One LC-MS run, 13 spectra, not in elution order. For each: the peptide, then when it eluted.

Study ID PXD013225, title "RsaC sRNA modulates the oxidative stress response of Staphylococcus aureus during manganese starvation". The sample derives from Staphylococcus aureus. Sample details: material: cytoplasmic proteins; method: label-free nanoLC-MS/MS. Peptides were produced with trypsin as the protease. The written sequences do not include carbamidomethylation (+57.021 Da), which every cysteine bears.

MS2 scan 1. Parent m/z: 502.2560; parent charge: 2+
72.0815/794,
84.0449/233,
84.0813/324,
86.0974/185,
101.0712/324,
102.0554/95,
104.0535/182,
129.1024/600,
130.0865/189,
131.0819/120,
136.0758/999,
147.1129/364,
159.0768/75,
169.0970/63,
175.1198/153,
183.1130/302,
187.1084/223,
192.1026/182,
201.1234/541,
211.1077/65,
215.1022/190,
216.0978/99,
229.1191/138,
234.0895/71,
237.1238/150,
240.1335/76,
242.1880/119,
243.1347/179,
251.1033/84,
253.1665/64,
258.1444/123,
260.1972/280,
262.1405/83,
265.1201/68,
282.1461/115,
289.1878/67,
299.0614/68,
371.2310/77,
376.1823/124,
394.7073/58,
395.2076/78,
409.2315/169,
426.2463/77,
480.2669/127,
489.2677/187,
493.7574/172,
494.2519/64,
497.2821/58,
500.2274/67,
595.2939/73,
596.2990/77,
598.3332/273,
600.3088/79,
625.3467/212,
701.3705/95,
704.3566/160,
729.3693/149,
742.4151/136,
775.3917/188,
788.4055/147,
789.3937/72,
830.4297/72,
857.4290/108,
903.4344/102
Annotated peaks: Imm-V at 72.0815, y1-H2O at 129.1024, a2 at 201.1234, y1 at 147.1129, Imm-K-NH3 at 84.0813, Imm-Q at 101.0712, Imm-E-H2O at 84.0449, y1-NH3 at 130.0865, y7 at 775.3917, y4 at 489.2677, Imm-L/I at 86.0974, y6 at 704.3566, b2 at 229.1191, y3 at 376.1823, int(VAS) at 258.1444, b3-H2O at 282.1461, y8-NH3 at 857.4290, a1 at 102.0554, y2 at 262.1405, int(VAS-H2O) at 240.1335, b2-H2O at 211.1077
First choice: EVASQINDK
Certainty: 99%
Apparently also in the isolation window: VDYGAAHAAK, 2+, precursor 501.75. Ions: b2 at 215.1022, y3 at 289.1878, y4 at 426.2463, y5 at 497.2821, y7 at 625.3467, y8 at 788.4055, y9 at 903.4344
Recorded at 30.7 min

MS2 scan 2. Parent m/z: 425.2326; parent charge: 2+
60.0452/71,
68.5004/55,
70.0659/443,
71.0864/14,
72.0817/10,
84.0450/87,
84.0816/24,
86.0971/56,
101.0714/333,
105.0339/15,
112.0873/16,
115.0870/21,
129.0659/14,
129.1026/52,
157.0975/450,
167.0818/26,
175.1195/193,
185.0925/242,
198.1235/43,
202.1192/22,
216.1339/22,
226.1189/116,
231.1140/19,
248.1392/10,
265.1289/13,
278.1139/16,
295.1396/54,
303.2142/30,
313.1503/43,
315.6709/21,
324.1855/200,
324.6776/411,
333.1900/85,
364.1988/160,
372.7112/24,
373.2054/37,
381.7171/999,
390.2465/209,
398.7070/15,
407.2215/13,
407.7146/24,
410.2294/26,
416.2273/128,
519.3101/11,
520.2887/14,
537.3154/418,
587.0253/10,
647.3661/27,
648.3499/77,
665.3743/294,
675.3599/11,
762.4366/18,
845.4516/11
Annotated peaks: y6(2+) at 381.7171, a2 at 157.0975, Imm-P at 70.0659, y4 at 537.3154, y5-NH3(2+) at 324.6776, Imm-Q at 101.0714, y5 at 665.3743, b2 at 185.0925, y3 at 390.2465, y5-H2O(2+) at 324.1855, y1 at 175.1195, precursor-H2O(2+) at 416.2273, int(PQ) at 226.1189, Imm-Q-NH3 at 84.0450, y5(2+) at 333.1900, y5-NH3 at 648.3499, a1 at 60.0452, b3-H2O at 295.1396, b3 at 313.1503, int(PQ-CO) at 198.1235, y6-NH3(2+) at 373.2054, y2 at 303.2142, y5-H2O at 647.3661, b2-H2O at 167.0818, Imm-K-NH3 at 84.0816, y6-H2O(2+) at 372.7112, int(SK) at 216.1339, Imm-R-NH3 at 112.0873, y4-NH3 at 520.2887, y4-H2O at 519.3101
First choice: SPQFSKR
Certainty: 99%
Recorded at 25.8 min

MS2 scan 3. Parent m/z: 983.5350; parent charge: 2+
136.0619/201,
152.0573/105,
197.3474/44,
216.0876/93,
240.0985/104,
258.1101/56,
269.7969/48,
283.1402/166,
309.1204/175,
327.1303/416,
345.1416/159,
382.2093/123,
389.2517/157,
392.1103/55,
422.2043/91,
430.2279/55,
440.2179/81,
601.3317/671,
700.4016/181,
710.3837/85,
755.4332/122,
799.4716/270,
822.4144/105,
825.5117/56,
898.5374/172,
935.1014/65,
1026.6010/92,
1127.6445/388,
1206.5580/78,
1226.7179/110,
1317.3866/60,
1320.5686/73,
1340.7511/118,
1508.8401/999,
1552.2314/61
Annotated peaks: y14 at 1508.8401, y5 at 601.3317, b3-H2O at 327.1303, y10 at 1127.6445, y7 at 799.4716, y6 at 700.4016, y8 at 898.5374, int(PAN) at 283.1402, b3 at 345.1416, y3 at 389.2517, int(PANV) at 382.2093, y12 at 1340.7511, y11 at 1226.7179, b2-H2O at 240.0985, y9 at 1026.6010, b4-H2O at 440.2179, b2 at 258.1101
First choice: EQSLPANVTQVVVPDTLR
Certainty: 99%
Recorded at 122.9 min

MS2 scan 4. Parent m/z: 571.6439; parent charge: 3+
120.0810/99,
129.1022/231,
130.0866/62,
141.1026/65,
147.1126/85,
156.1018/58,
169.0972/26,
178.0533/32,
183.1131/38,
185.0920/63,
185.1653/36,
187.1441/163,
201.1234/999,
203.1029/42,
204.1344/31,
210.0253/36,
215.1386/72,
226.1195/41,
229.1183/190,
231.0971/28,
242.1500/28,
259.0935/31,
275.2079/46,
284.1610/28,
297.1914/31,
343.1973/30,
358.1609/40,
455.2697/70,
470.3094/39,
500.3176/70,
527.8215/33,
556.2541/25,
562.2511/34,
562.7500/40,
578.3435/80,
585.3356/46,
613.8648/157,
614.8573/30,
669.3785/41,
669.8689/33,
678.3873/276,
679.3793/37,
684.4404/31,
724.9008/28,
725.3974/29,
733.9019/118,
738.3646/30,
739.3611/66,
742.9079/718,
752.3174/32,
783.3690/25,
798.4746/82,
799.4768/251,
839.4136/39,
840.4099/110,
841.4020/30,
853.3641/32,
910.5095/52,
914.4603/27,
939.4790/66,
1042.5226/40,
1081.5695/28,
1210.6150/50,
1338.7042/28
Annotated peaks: a2 at 201.1234, y14(2+) at 742.9079, y13(2+) at 678.3873, y1-H2O at 129.1022, b2 at 229.1183, y12(2+) at 613.8648, y14-H2O(2+) at 733.9019, y1 at 147.1126, y11(2+) at 578.3435, y5 at 500.3176, int(PA-CO) at 141.1026, y1-NH3 at 130.0866, y2 at 275.2079, y13-H2O(2+) at 669.3785, int(AGP) at 226.1195, b3 at 358.1609, y9(2+) at 470.3094, y10(2+) at 527.8215, y13-NH3(2+) at 669.8689, int(EE) at 259.0935, int(PAK) at 297.1914, y7 at 684.4404, int(EE-CO) at 231.0971, y5-NH3(2+) at 242.1500, int(PA) at 169.0972
First choice: DIEEATDRVIAGPAKK
Certainty: 99%
Recorded at 96.8 min

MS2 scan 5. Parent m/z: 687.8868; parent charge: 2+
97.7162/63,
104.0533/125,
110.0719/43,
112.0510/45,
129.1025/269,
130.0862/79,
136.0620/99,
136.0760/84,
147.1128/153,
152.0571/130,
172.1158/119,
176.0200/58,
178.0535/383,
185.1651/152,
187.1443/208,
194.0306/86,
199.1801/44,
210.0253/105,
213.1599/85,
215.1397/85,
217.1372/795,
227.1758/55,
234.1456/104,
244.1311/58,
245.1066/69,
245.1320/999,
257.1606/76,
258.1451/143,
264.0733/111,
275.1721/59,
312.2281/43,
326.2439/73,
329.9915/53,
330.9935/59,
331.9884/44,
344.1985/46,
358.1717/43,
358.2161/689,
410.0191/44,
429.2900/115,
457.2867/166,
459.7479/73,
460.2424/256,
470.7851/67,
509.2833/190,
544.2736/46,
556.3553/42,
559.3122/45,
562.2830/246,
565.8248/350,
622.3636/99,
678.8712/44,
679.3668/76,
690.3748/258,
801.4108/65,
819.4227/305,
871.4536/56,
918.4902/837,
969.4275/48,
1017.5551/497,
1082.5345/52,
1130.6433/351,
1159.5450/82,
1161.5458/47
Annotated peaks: b2 at 245.1320, y8 at 918.4902, a2 at 217.1372, b3 at 358.2161, y9 at 1017.5551, y10 at 1130.6433, y10(2+) at 565.8248, y7 at 819.4227, y1-H2O at 129.1025, y6 at 690.3748, y5 at 562.2830, y9(2+) at 509.2833, b4 at 457.2867, y1 at 147.1128, int(LV-CO) at 185.1651, y2-NH3 at 258.1451, Imm-M at 104.0533, a4 at 429.2900, y11(2+) at 622.3636, int(LV) at 213.1599, y1-NH3 at 130.0862, y2-H2O at 257.1606, y8(2+) at 459.7479, int(LLV) at 326.2439, y7-H2O at 801.4108, y2 at 275.1721, int(LL) at 227.1758, y5-H2O at 544.2736, int(LL-CO) at 199.1801, int(LVV) at 312.2281, b5 at 556.3553
First choice: MLLVVEKGTEQK
Certainty: 99%
Recorded at 76.5 min

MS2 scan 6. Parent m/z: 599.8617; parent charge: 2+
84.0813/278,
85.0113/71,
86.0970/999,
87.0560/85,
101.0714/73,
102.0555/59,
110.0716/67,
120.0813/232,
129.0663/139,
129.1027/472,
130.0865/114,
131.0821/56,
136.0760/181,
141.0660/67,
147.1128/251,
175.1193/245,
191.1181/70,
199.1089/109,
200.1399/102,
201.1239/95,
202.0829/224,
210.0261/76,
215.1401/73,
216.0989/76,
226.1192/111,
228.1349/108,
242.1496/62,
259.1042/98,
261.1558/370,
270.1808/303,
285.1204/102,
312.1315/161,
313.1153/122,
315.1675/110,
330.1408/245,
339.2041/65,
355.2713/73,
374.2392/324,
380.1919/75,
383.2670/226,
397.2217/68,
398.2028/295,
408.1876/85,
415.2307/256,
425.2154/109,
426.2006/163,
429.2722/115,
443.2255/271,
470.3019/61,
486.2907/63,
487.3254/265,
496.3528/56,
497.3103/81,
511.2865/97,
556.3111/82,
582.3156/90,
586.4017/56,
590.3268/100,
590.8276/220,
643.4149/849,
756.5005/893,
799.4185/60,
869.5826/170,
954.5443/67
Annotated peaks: Imm-L/I at 86.0970, y7 at 756.5005, y6 at 643.4149, y1-H2O at 129.1027, y2 at 261.1558, y3 at 374.2392, int(LGV) at 270.1808, Imm-K-NH3 at 84.0813, b5 at 443.2255, y4 at 487.3254, a5 at 415.2307, y1 at 147.1128, b4 at 330.1408, int(ILGV) at 383.2670, int(SN) at 202.0829, y8 at 869.5826, b5-NH3 at 426.2006, b4-H2O at 312.1315, b2 at 129.0663, b4-NH3 at 313.1153, y1-NH3 at 130.0865, int(SNI) at 315.1675, b5-H2O at 425.2154, int(NI) at 228.1349, int(NI-CO) at 200.1399, int(GSN) at 259.1042, Imm-N at 87.0560, b6 at 556.3111, b3 at 216.0989, a2 at 101.0714, y4-NH3 at 470.3019
First choice: AGSNILGVILNK
Certainty: 99%
Recorded at 129.0 min

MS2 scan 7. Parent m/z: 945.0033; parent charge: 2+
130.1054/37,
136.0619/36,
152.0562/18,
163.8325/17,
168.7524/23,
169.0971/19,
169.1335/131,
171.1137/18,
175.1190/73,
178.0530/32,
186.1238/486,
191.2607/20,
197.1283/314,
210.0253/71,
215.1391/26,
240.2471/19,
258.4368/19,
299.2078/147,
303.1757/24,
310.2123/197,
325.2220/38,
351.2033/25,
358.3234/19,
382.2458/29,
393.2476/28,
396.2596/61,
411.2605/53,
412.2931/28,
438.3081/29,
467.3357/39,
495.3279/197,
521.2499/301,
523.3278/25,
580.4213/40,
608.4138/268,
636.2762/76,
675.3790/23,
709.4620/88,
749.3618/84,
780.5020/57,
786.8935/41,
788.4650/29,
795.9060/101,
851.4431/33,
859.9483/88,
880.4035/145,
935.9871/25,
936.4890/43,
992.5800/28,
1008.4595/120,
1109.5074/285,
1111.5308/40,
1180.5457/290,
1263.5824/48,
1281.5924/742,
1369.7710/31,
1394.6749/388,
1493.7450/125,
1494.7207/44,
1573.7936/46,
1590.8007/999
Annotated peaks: y14 at 1590.8007, y11 at 1281.5924, int(GK) at 186.1238, y12 at 1394.6749, int(PV) at 197.1283, y4 at 521.2499, y10 at 1180.5457, y9 at 1109.5074, b6 at 608.4138, b5 at 495.3279, int(PVI) at 310.2123, b3 at 299.2078, y7 at 880.4035, int(PV-CO) at 169.1335, y13 at 1493.7450, y8 at 1008.4595, y14(2+) at 795.9060, b7 at 709.4620, y15(2+) at 859.9483, y6 at 749.3618, y5 at 636.2762, y1 at 175.1190, b4 at 396.2596, b8 at 780.5020, int(PVIT) at 411.2605, y11-H2O at 1263.5824, precursor-NH3(2+) at 936.4890, y14-H2O(2+) at 786.8935, a6 at 580.4213, a5 at 467.3357, int(KPV) at 325.2220, y15-NH3(2+) at 851.4431, int(KPVI) at 438.3081, int(GKPV) at 382.2458, b10-NH3 at 992.5800, int(IT) at 215.1391, y2 at 303.1757, b2 at 171.1137
First choice: LGKPVITATQMLDSMQR
Certainty: 99%
Recorded at 131.2 min

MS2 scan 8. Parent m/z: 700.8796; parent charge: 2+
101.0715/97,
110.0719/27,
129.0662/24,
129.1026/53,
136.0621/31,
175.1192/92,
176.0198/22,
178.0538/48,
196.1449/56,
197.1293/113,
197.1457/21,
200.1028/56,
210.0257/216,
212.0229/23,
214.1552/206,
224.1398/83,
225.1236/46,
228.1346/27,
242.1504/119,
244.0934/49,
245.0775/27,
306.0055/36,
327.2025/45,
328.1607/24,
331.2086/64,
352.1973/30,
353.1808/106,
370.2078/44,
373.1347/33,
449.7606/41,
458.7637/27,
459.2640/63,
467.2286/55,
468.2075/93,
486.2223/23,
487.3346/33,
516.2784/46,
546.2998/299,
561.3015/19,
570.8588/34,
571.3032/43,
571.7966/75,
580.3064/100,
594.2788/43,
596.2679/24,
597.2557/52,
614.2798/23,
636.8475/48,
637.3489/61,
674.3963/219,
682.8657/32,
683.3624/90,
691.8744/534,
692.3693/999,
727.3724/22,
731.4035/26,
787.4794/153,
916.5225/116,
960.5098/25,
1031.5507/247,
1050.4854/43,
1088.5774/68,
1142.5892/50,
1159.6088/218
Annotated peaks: precursor-NH3(2+) at 692.3693, precursor-H2O(2+) at 691.8744, y5 at 546.2998, y9 at 1031.5507, y6 at 674.3963, y10 at 1159.6088, a2 at 214.1552, y7 at 787.4794, b2 at 242.1504, y8 at 916.5225, b3-NH3 at 353.1808, y10(2+) at 580.3064, a1 at 101.0715, b4-NH3 at 468.2075, y1 at 175.1192, b2-H2O at 224.1398, y10-NH3(2+) at 571.7966, y3 at 331.2086, y4 at 459.2640, y11(2+)+i at 637.3489, b4-H2O at 467.2286, b5-NH3 at 597.2557, y10-NH3 at 1142.5892, int(QD) at 244.0934, y11(2+) at 636.8475, y9(2+) at 516.2784, b2-NH3 at 225.1236, b3 at 370.2078, y10-H2O(2+) at 571.3032, y8-H2O(2+) at 449.7606, int(QDE) at 373.1347, b3-H2O at 352.1973, int(DE) at 245.0775, y8(2+) at 458.7637, b5-H2O at 596.2679, int(LQDE) at 486.2223, b5 at 614.2798
First choice: QLQDELKSQGVR
Certainty: 99%
Recorded at 68.9 min

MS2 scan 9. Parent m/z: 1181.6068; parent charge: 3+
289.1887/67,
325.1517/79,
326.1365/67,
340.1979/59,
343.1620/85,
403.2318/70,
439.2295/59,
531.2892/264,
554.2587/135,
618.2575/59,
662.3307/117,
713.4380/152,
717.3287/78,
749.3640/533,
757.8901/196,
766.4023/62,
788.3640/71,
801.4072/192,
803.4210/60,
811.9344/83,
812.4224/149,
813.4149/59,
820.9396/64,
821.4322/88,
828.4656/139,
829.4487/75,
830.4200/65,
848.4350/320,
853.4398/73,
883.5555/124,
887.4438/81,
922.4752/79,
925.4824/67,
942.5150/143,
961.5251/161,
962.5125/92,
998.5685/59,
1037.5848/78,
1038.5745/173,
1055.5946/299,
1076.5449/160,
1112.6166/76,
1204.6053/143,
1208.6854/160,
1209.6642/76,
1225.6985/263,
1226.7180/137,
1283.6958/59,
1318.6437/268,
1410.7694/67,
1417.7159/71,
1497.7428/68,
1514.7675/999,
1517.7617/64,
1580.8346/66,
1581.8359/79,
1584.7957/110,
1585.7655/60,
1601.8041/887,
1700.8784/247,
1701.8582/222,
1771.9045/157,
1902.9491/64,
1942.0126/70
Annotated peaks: y15 at 1514.7675, y16 at 1601.8041, y8 at 749.3640, y9 at 848.4350, b9 at 1055.5946, y13 at 1318.6437, y6 at 531.2892, b11 at 1225.6985, y17 at 1700.8784, y15(2+) at 757.8901, y16(2+) at 801.4072, b9-NH3 at 1038.5745, y10 at 961.5251, b11-NH3 at 1208.6854, y11 at 1076.5449, b16 at 1771.9045, int(PNKFLI) at 713.4380, b15-NH3(2+) at 812.4224, b8 at 942.5150, y12 at 1204.6053, b5 at 554.2587, y7 at 662.3307, b18-H2O(2+) at 962.5125, b3 at 343.1620, b15-H2O(2+) at 811.9344, b3-H2O at 325.1517, b9-H2O at 1037.5848, b10 at 1112.6166, y14 at 1417.7159, b18 at 1942.0126, y4 at 403.2318, y15-NH3 at 1497.7428, b13 at 1410.7694, b8-NH3 at 925.4824, y3 at 289.1887, b3-NH3 at 326.1365, y9-H2O at 830.4200, b15(2+) at 820.9396, y19 at 1902.9491, int(PNK) at 340.1979, int(PVNQ) at 439.2295
First choice: QVDPNKFLIGIGQTEMAVSPVNQDIVSMGANAAK
Certainty: 99%
Recorded at 138.1 min

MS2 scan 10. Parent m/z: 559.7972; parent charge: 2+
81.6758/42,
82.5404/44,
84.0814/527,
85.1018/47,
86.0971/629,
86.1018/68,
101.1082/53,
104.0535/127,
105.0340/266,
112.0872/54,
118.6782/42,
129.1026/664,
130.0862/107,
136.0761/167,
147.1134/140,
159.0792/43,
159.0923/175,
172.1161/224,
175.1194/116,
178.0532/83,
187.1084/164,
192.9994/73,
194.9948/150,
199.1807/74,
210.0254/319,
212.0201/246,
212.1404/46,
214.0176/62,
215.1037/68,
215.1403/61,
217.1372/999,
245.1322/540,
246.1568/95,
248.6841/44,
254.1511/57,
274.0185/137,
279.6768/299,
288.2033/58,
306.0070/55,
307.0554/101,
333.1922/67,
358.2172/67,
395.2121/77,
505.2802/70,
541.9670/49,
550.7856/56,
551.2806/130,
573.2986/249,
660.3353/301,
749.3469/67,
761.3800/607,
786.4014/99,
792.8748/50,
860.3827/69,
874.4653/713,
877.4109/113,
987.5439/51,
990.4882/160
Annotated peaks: a2 at 217.1372, y8 at 874.4653, Imm-L/I at 86.0971, y7 at 761.3800, b2 at 245.1322, y6 at 660.3353, y5 at 573.2986, precursor-NH3(2+) at 551.2806, Imm-M at 104.0535, y1 at 175.1194, y2 at 246.1568, b3 at 358.2172, int(IT) at 215.1403, Imm-R-NH3 at 112.0872, y9 at 987.5439
First choice: MIITSPTEAR
Certainty: 99%
Apparently also in the isolation window: KLQEDATWK, 2+, precursor 559.80. Ions: y1 at 147.1134, y2 at 333.1922, y4 at 505.2802, y6 at 749.3469, b7 at 786.4014, y7 at 877.4109, y8 at 990.4882
Recorded at 69.5 min

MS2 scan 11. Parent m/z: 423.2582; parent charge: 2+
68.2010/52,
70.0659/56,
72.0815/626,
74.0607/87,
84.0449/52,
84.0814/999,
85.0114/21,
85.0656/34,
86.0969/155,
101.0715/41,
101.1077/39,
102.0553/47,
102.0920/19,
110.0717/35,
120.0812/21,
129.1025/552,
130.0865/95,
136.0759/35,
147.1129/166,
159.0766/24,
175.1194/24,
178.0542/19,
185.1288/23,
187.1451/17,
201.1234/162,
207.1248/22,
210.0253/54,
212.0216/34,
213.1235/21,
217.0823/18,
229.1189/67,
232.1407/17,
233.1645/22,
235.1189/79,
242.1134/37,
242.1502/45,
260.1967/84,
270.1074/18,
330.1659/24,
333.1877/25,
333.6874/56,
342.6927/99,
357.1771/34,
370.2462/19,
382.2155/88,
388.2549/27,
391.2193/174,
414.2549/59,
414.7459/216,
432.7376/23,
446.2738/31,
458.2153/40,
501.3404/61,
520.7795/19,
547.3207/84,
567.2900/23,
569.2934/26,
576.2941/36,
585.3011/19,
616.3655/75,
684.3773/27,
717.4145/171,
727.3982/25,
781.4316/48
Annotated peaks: Imm-K-NH3 at 84.0814, y1-H2O at 129.1025, precursor-NH3(2+) at 414.7459, y6 at 717.4145, y1 at 147.1129, Imm-L/I at 86.0969, y1-NH3 at 130.0865, Imm-T at 74.0607, y2 at 260.1967, y5 at 616.3655, y4 at 501.3404, precursor-H2O(2+) at 414.2549, Imm-Q-NH3 at 84.0449, Imm-Q at 101.0715, a1 at 101.1077, int(DLQ) at 357.1771, y3 at 388.2549, b5-NH3 at 569.2934, int(TDL) at 330.1659, b2-NH3 at 213.1235, y3-H2O at 370.2462
First choice: KTDLQLK
Certainty: 99%
Apparently also in the isolation window: VEGTTPHTITGR, 3+, precursor 423.56. Ions: y1 at 175.1194, b2 at 229.1189, y2 at 232.1407, y3 at 333.1877, y4 at 446.2738, y5 at 547.3207, y6 at 684.3773, y7 at 781.4316
Recorded at 45.3 min

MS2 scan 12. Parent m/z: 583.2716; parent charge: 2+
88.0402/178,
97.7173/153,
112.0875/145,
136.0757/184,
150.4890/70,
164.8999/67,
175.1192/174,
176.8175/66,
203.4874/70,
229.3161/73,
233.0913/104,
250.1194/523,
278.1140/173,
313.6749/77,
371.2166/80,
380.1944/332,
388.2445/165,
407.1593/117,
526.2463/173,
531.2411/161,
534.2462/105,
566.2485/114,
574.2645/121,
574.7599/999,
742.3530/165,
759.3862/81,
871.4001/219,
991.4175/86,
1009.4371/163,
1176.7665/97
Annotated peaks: precursor-NH3(2+) at 574.7599, a2 at 250.1194, y6(2+) at 380.1944, y7-NH3 at 871.4001, Imm-Y at 136.0757, y1 at 175.1192, b2 at 278.1140, y8(2+) at 526.2463, y6-NH3 at 742.3530, y3 at 388.2445, Imm-R-NH3 at 112.0875, precursor-H2O(2+) at 574.2645, b3 at 407.1593, b8 at 991.4175, y6 at 759.3862, y3-NH3 at 371.2166
First choice: NYENQEGRR
Certainty: 99%
Recorded at 28.2 min

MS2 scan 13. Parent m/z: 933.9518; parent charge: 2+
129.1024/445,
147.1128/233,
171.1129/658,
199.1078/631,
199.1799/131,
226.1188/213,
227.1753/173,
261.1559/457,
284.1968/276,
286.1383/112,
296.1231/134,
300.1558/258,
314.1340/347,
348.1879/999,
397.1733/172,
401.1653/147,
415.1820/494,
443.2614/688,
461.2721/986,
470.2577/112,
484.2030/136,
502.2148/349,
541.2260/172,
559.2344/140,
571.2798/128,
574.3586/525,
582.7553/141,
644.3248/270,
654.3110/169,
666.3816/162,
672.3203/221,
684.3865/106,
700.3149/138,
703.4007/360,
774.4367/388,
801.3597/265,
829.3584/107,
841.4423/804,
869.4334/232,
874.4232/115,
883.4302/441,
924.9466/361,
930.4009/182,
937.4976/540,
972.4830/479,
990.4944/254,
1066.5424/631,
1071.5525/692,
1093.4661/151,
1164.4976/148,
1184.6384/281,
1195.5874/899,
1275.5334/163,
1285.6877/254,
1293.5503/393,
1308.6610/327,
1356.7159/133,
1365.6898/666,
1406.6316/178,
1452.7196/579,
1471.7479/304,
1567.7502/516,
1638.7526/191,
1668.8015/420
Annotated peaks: y3 at 348.1879, y4 at 461.2721, y10 at 1195.5874, y4-H2O at 443.2614, y12 at 1365.6898, a2 at 171.1129, b2 at 199.1078, y9 at 1066.5424, y13 at 1452.7196, y8 at 937.4976, y5 at 574.3586, y14 at 1567.7502, b4 at 415.1820, y2 at 261.1559, y1-H2O at 129.1024, y16(2+) at 883.4302, y15 at 1668.8015, b12 at 1293.5503, y7 at 774.4367, precursor-H2O(2+) at 924.9466, y6 at 703.4007, b5 at 502.2148, int(PTD) at 314.1340, y11 at 1308.6610, a7 at 644.3248, b8 at 801.3597, b3 at 300.1558, y1 at 147.1128, b7 at 672.3203, b9 at 930.4009, b13 at 1406.6316, int(IL) at 227.1753, b4-H2O at 397.1733, b6-H2O at 541.2260, b7-H2O at 654.3110, b12-H2O at 1275.5334, b10 at 1093.4661, b11 at 1164.4976, int(PTDS) at 401.1653, b6 at 559.2344, b5-H2O at 484.2030, int(PTD-H2O) at 296.1231, int(IL-CO) at 199.1799, y16-H2O(2+) at 874.4232
First choice: TPTDSGLEEYAEILSNK
Certainty: 99%
Recorded at 131.8 min